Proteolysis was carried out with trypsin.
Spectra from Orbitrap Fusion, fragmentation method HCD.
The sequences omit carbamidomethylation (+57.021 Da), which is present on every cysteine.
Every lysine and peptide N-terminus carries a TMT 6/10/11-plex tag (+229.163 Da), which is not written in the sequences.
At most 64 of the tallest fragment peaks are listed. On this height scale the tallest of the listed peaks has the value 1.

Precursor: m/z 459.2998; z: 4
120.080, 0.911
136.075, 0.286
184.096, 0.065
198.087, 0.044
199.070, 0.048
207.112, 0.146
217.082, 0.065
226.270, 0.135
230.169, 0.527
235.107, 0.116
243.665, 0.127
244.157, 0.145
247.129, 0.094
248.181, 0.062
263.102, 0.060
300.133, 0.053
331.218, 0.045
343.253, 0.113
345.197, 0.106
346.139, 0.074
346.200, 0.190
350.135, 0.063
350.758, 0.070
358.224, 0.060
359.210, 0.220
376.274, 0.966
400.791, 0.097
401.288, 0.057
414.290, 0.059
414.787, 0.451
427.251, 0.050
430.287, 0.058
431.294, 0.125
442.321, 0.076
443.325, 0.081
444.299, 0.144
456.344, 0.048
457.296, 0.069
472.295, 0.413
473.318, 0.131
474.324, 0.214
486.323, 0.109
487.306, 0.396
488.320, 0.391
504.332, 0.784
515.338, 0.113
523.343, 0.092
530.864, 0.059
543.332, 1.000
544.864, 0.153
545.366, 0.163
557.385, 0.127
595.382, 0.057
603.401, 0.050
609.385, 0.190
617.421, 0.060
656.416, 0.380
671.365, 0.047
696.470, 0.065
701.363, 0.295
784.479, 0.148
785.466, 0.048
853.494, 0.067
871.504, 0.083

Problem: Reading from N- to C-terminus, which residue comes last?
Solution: K, lysine.

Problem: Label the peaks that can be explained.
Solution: 120.080 (F immonium) | 230.169 (tag ion) | 244.157 (y2-NH3++) | 350.758 (b2++) | 376.274 (y1) | 414.787 (b3++) | 486.323 (y2-H2O) | 487.306 (y2-NH3) | 488.320 (b4++) | 504.332 (y2) | 544.864 (b5++) | 545.366 (b5++ isotope) | 609.385 (b6++) | 617.421 (y3)

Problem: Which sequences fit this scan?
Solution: KLQFLELQK
Confidence: secure
Close rivals: none close

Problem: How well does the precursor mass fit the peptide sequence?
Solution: Theoretical m/z 459.2997; mass error +0.2 ppm.